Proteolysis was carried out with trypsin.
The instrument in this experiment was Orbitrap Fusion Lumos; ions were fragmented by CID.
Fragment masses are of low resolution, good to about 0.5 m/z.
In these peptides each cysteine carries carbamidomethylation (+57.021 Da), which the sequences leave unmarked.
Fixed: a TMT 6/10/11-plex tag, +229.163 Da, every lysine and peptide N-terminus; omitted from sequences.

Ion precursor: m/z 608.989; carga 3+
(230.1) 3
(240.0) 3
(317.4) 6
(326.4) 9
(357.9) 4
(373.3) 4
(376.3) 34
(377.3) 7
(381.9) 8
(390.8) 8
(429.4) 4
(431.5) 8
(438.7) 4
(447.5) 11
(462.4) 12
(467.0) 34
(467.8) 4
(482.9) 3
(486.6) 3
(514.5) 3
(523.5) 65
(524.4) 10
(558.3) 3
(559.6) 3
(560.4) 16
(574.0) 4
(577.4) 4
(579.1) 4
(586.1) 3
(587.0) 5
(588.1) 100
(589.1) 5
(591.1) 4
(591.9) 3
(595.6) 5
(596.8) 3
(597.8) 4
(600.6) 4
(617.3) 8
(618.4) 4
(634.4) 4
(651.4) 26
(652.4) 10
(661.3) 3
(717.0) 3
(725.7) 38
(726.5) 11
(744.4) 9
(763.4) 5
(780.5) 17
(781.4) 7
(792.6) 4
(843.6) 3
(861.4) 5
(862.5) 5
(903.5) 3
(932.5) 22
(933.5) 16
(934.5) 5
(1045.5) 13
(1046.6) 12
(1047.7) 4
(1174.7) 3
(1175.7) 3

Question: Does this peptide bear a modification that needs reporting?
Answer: Yes, it is modified: oxidation on M11.

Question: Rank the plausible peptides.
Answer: QDGSPFAIEQM[Oxidation]K
Reliability: 99%

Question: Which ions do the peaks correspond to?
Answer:
- 326.4: y3^2
- 376.3: y1
- 377.3: y1 isotope
- 390.8: y4^2
- 447.5: y5^2
- 467.0: b7^2
- 482.9: y6^2
- 523.5: b8^2 or y2
- 588.1: b9^2
- 617.3: b4
- 618.4: b4 isotope
- 651.4: y3
- 652.4: y3 isotope
- 725.7: b11^2
- 763.4: y4-17
- 780.5: y4
- 781.4: y4 isotope
- 861.4: b6
- 932.5: b7
- 933.5: b7 isotope
- 1045.5: b8
- 1174.7: b9
- 1175.7: b9 isotope

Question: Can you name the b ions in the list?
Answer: b4, b6, b7, b8, b9 and b11.

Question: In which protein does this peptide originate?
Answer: 3-hydroxyisobutyryl-CoA hydrolase, mitochondrial (Hibch, Q8QZS1), residues 285 to 296.

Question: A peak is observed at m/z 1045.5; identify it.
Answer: The ion at m/z 1045.5 is b8, corresponding to the first 8 residues (QDGSPFAI), charge 1+.